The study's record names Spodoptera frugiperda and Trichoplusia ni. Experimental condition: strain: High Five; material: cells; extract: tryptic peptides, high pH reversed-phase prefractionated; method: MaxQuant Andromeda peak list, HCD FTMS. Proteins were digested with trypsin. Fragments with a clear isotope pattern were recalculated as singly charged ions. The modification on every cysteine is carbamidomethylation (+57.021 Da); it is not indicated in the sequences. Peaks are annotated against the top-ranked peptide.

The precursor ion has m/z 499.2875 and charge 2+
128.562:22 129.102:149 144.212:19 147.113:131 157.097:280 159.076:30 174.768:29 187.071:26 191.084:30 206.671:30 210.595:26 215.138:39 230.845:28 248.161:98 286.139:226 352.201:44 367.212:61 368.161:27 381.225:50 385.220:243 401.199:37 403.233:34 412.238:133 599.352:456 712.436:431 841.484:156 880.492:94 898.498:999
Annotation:
y1 147.11
y2 248.16
y3 385.22
y5 599.35
y6 712.44
y7 841.48
y8 898.50
b2 157.10
b3 286.14
y3-H2O 367.21
y7-H2O++ 412.24
y8-H2O 880.49
a2 129.10
GE-CO internal 159.08
GE internal 187.07
IT internal 215.14
TLH internal 352.20
Possible identities: {"VGEITLHTK": 0.99}
Chemical formula: C44H76N12O14 | Theoretical neutral mass: 996.5604 Da | Precursor mass error: +0.1 ppm | Intensity explained: 92% | Backbone bonds with an ion: 7 of 8 | Protein: RNA 3'-terminal phosphate cyclase (LOC113505419, A0A7E5WSU3) | Position in protein: 312-320 | Organism: Trichoplusia ni | Order not fixed by the main ion series: T5-L6